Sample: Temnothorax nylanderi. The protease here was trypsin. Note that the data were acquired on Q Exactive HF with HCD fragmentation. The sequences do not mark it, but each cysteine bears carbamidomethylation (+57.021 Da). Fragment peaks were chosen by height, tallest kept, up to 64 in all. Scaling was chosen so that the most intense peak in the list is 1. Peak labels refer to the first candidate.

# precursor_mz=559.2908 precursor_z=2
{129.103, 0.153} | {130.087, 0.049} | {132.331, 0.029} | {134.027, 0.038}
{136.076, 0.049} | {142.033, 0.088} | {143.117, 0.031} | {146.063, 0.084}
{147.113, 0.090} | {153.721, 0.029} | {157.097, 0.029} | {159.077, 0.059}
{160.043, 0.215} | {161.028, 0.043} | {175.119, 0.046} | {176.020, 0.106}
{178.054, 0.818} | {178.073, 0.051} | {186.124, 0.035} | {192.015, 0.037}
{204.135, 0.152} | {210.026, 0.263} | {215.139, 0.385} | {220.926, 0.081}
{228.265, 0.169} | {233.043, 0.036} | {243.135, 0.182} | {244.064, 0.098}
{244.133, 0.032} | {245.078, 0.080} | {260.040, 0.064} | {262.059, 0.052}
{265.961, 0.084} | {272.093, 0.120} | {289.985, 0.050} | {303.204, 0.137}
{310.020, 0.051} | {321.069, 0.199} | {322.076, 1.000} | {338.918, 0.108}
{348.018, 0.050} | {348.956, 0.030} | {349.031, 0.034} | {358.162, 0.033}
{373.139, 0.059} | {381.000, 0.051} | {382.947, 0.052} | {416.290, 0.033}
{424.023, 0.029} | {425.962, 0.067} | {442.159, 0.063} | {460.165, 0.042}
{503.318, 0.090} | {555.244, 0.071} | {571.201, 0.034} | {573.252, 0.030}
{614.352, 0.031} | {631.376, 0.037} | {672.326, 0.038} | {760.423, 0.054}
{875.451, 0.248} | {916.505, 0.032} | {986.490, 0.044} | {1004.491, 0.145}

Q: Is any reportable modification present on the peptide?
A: No reportable modification.

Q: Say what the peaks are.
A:
ion	m/z
y1 +K	147.113
y2 +G	204.135
y3 +V	303.204
y4 +L	416.290
y5 +S	503.318
y6 +Q	631.376
y7 +E	760.423
y8 +D	875.451
y9 +E	1004.491
b2 +LE	243.135
b3 +D	358.162
y1-18	129.103
y1-17	130.087
y2-18	186.124
y6-17	614.352
y9-18	986.490
a2	215.139
internal DEQ	373.139
internal DEQS	460.165

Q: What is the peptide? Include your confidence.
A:
  LEDEQSLVGK | 0.99

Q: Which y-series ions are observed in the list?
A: y1, y2, y3, y4, y5, y6, y7, y8 and y9.